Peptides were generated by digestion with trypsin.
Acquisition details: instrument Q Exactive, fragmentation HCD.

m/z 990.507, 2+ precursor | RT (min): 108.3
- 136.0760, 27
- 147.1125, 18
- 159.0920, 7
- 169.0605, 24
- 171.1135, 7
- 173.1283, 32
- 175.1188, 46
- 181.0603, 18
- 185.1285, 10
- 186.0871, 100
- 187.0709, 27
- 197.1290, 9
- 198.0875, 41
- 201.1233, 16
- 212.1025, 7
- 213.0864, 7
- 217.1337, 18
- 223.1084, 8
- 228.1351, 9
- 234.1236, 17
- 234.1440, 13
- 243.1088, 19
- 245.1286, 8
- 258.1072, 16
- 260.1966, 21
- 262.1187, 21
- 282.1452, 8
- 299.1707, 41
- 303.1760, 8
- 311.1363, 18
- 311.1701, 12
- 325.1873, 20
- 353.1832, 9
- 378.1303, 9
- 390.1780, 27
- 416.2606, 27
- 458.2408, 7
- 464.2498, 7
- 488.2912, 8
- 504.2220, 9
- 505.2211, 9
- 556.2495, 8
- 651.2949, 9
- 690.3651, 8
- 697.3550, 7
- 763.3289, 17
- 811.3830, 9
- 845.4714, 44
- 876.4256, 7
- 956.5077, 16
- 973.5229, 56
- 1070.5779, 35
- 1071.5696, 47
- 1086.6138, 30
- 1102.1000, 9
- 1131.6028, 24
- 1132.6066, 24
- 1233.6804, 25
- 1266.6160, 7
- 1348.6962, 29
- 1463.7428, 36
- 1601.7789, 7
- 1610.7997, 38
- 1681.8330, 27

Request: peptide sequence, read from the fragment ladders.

Precursor record: m/z 990.507 | charge 2+ | neutral mass 1978.999 Da.

y series, C-terminal residue first, counted from water plus a proton (19.018):
y1 175.1188: +156.1010 = R
y2 303.1760: +128.0572 = Q
y3 416.2606: +113.0846 = L/I
y? 845.4714: +429.2108 = a gap, left open
y? 973.5229: +128.0515 = Q
y? 1086.6138: +113.0909 = L/I
y? 1233.6804: +147.0666 = F
y? 1348.6962: +115.0158 = D
y? 1463.7428: +115.0466 = D
y? 1610.7997: +147.0569 = F
y? 1681.8330: +71.0333 = A
Delta (MH+ - last y): 298.17 = a gap, left open

b series, N-terminal residue first, counted from a proton (1.007):
b2 186.0871: +185.0798 = possibly A + N, or G + Q (order not shown)
b3 299.1707: +113.0836 = L/I

Together the steps give [gap 185.0798]LAFDDFLQ[gap 429.2108]LQR, with each open stretch written as its mass. L = Leu or Ile.

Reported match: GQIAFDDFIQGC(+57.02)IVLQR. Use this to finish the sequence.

GQ accounts for the 185.0798 gap (calc. 185.080).
GC(+57.02)IV accounts for the 429.2108 gap (calc. 429.205).
Total: 1978.993 Da calculated, 1978.999 Da from the precursor.

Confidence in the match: secure, 99%
Fragment annotation: 169.0605: b2-NH3+, 175.1188: y1+, 185.1285: internal-IA, 186.0871: b2+, 282.1452: b3-NH3+, 299.1707: b3+, 303.1760: y2+, 353.1832: b4-NH3+, 378.1303: internal-FDD, 416.2606: y3+, 845.4714: y7+, 973.5229: y8+, 1086.6138: y9+, 1233.6804: y10+, 1348.6962: y11+, 1463.7428: y12+, 1610.7997: y13+, 1681.8330: y14+